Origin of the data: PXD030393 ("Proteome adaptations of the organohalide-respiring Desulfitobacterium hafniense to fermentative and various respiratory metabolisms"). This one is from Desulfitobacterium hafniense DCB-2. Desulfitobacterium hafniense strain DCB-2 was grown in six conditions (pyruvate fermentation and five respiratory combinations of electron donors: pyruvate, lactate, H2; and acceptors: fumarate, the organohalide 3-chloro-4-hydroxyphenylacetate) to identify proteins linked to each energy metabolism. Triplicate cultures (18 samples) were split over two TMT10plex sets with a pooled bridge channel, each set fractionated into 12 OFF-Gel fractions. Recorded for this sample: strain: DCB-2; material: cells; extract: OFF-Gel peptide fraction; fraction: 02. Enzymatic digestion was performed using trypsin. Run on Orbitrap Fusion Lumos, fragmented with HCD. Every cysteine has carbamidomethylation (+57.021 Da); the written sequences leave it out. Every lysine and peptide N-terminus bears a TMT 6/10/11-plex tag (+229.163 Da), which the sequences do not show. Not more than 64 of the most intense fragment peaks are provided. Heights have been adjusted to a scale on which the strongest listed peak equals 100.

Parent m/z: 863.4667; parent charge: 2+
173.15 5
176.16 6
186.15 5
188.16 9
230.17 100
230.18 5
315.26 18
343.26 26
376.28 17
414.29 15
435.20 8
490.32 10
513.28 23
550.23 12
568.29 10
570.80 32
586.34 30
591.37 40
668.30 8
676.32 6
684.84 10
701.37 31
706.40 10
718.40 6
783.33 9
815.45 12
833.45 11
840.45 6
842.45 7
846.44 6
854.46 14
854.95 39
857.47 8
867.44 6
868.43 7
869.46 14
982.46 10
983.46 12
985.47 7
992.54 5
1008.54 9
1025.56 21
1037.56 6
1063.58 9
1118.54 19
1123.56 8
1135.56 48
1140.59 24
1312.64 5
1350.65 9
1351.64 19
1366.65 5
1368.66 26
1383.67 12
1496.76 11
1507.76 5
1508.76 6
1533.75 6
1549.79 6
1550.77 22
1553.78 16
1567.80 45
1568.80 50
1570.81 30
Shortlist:
  LAGDDRYDTNK (prob. 99%)
PTMs: only the fixed ones
Molecular formula: C68[13C]8H122N18[15N]2O25
Share of listed intensity explained: 60%
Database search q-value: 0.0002
Neutral mass: 1724.919 Da
Order taken from the database: G3-D4
Peak annotations: 230.17 -> whole tag, 315.26 -> a1, 343.26 -> b1, 376.28 -> y1, 414.29 -> b2, 435.20 -> internal DRY, 490.32 -> y2, 513.28 -> y6++, 550.23 -> internal DDRY, 568.29 -> b8++, 570.80 -> y7++, 586.34 -> b4, 591.37 -> y3, 701.37 -> b5, 706.40 -> y4, 840.45 -> b6-NH3, 854.46 -> p-H2O++, 854.95 -> p-NH3++, 857.47 -> b6, 869.46 -> y5, 1008.54 -> y6-NH3, 1025.56 -> y6, 1118.54 -> b8-NH3, 1123.56 -> y7-NH3, 1135.56 -> b8, 1140.59 -> y7, 1312.64 -> y9, 1350.65 -> b10, 1366.65 -> y10-NH3, 1383.67 -> y10